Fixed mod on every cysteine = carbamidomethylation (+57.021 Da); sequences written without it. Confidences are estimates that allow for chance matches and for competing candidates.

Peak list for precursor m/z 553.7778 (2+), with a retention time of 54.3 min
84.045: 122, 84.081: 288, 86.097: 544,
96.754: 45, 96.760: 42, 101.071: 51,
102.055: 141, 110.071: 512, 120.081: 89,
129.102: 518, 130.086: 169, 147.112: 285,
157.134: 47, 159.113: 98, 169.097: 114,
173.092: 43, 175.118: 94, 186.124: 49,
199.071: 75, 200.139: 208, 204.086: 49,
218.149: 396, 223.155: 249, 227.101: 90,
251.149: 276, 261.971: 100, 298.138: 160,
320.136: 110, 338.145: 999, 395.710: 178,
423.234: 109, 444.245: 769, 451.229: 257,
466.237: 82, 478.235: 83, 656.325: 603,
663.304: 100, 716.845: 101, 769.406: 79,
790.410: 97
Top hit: AEHIPDPEAK (99%)
Elemental formula: C48H75N13O17; Error: +0.6 ppm; Bonds covered: 5 of 9; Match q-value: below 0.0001; Source protein: Calreticulin (TRIADDRAFT_63359, B3S3X6); Order not shown by the fragments: A1-H3, P5-D6, P7-E8
What each peak is: 84.05: imm. E-H2O, 84.08: imm. K-NH3, 86.10: imm. L/I, 102.06: imm. E, 110.07: imm. H, 129.10: y1-H2O, 130.09: y1-NH3, 147.11: y1, 173.09: a2, 200.14: y2-H2O, 218.15: y2, 223.16: HI-CO internal, 227.10: PE internal, 251.15: HI internal, 298.14: PEA internal, 320.14: b3-H2O, 338.15: b3, 423.23: a4, 444.25: y4, 451.23: b4, 656.33: y6, 663.30: b6, 769.41: y7

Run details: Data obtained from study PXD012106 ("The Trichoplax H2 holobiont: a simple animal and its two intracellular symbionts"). The biological material was derived from Trichoplax sp. H2. Experimental condition: material: whole animals. The proteins were cleaved with trypsin. Note that the data were acquired on Q Exactive with HCD fragmentation.